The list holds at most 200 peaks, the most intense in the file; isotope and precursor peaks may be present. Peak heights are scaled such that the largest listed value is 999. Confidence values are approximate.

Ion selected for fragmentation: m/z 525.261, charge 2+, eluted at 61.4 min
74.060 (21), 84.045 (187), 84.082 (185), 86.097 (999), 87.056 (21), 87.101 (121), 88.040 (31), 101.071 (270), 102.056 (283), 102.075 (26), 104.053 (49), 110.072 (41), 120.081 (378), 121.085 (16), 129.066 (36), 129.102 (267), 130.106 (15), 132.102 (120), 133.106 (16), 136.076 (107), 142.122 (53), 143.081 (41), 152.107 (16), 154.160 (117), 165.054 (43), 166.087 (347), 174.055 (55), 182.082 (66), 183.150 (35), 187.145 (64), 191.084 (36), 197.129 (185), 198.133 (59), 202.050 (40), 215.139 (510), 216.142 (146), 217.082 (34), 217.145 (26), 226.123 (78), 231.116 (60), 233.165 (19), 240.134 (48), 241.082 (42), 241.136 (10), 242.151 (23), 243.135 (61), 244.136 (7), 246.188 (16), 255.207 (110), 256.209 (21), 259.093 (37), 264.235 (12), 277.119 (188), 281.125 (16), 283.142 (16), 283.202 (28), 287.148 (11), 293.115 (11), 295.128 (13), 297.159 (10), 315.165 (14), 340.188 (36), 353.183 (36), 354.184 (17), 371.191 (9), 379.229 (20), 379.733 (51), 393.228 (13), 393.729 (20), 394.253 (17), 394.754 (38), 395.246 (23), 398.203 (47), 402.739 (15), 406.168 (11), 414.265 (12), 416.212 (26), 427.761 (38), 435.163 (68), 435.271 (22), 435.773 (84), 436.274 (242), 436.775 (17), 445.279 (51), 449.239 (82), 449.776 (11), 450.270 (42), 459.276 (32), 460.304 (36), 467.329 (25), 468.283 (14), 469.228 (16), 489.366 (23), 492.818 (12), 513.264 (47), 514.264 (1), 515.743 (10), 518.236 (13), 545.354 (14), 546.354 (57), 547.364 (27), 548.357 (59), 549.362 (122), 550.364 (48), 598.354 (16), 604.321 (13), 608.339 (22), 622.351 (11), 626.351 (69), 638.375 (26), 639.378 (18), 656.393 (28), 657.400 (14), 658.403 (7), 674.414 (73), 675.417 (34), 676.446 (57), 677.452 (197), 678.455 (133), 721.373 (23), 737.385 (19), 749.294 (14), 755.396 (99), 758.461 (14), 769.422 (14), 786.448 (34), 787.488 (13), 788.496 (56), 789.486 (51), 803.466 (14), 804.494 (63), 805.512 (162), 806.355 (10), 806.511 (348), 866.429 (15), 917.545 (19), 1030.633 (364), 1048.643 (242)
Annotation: y1 +F 166.087, y2 +E 295.128, b3 +KAD 315.165, b4 +T 416.212, b5 +P 513.264, b6 +I 626.351, b7 +E 755.396, y2-H2O 277.119, y3-H2O 406.168, b3-H2O 297.159, b4-H2O 398.203, b6-H2O 608.339, b7-H2O 737.385, b8-H2O 866.429, a6 598.354, int PIE 340.188, int PIEE 469.228, Imm-T 74.060, Imm-E-H2O 84.045, Imm-K-NH3 84.082, Imm-L/I 86.097, Imm-D 88.040, Imm-E 102.056, Imm-F 120.081, Imm-L/I 13C 87.101, Imm-F 13C 121.085, b5 13C 514.264
Match: KADTPIEEF
Conf.: 99%
Mods: none
Elemental formula: C47H72N10O17
Calculated monoisotopic mass: 1048.5077 Da
Bonds covered: 6 of 8
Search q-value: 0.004
Source protein: SH3 and multiple ankyrin repeat domains protein 2 (SHANK2, Q9UPX8)
Residues: 645-653
Protein's organism: Homo sapiens
Precursor neutral mass: 1048.507 Da
Order taken from the database: K1-D3

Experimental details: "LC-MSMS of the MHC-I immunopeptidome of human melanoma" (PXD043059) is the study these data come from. The sample material stems from Homo sapiens. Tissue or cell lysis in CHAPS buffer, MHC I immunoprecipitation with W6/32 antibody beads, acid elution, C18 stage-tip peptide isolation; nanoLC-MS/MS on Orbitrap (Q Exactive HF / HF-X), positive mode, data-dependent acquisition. Conditions of this sample: extract: MHC class I immunoprecipitated peptides. Digestion protocol: none (no protease).